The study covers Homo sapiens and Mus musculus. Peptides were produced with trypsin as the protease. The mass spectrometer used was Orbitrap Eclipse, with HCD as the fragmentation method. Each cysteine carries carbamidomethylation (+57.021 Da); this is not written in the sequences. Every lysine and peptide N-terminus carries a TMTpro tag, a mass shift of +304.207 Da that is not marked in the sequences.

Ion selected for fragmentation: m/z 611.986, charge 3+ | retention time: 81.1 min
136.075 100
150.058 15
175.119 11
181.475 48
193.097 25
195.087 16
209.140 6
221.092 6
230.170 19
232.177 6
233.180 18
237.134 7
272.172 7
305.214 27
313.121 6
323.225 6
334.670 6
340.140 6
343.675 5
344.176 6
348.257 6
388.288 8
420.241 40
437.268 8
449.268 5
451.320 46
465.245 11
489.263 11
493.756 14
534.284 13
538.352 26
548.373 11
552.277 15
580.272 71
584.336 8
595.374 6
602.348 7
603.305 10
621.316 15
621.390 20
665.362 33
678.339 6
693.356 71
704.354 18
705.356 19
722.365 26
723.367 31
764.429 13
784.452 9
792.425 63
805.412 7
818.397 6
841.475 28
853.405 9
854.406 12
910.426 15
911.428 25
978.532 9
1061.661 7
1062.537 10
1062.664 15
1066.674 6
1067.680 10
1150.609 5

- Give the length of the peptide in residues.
  Number of residues: 10.

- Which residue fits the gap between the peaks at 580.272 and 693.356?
  Spacing 113.084 -> leucine or isoleucine (L/I), residue mass 113.084.

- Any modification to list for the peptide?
  Yes, it is modified: oxidation on M8.

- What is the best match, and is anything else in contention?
  DCIVHGYM[+15.9949]SK
Confidence in the match: 99%

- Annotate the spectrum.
  136.075	imm. Y
193.097	GY-CO internal
195.087	HG internal
209.140	VH-CO internal
221.092	GY internal
237.134	VH internal
305.214	cleaved tag
420.241	b1
451.320	y1
465.245	b5(2+)
493.756	b6(2+)
538.352	y2
552.277	a2
580.272	b2
621.390	y3-CH4SO
665.362	a3
693.356	b3
764.429	a4
784.452	y4-CH4SO
792.425	b4
841.475	y5-CH4SO
978.532	y6-CH4SO

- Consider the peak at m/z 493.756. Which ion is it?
  m/z 493.756, ion b6(2+), the first 6 residues (DCIVHG), charge 2+.

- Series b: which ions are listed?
  b1, b2, b3, b4, b5 and b6.

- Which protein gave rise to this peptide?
  Beta-adrenergic receptor kinase 1 (Grk2, Q99MK8, Mus musculus), residues 558 to 567.